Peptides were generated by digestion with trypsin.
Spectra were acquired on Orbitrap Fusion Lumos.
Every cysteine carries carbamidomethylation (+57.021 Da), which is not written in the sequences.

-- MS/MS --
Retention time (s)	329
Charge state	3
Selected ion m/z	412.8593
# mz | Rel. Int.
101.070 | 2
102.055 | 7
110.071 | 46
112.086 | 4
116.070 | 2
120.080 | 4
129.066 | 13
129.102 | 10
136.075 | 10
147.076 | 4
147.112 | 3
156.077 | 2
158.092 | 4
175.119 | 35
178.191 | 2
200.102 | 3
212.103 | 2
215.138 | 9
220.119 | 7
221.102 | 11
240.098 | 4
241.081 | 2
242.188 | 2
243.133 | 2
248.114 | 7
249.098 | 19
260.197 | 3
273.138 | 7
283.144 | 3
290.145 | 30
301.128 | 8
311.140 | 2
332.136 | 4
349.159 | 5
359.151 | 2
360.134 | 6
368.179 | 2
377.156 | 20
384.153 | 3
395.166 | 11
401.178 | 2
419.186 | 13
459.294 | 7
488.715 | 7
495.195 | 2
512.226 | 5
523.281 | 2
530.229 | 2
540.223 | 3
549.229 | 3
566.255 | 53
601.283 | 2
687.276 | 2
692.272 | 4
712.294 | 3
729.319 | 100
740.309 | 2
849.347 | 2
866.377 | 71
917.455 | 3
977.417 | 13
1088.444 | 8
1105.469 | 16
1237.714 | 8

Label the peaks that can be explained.
- 175.119: y1 +R
- 290.145: y2 +D
- 419.186: y3 +E
- 566.255: y4 +F
- 729.319: y5 +Y
- 866.377: y6 +H
- 243.133: b2 +IE
- 158.092: y1-NH3
- 401.178: y3-H2O
- 549.229: y4-NH3
- 712.294: y5-NH3
- 849.347: y6-NH3
- 977.417: y7-NH3
- 488.715: y7-H2O²⁺
- 1105.469: y8-H2O
- 215.138: a2
- 283.144: internal YF-CO
- 301.128: internal HY
- 311.140: internal YF
- 377.156: internal EQH-H2O
- 395.166: internal EQH
- 101.070: imm Q
- 102.055: imm E
- 110.071: imm H
- 112.086: imm R-NH3
- 120.080: imm F
- 136.075: imm Y

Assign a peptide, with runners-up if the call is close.
IEQHYFEDR
Estimated probability: 99%
Competing matches: -

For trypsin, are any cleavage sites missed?
There are none.

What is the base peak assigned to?
m/z 729.319 represents y5, namely the last 5 residues (YFEDR), charge 1+.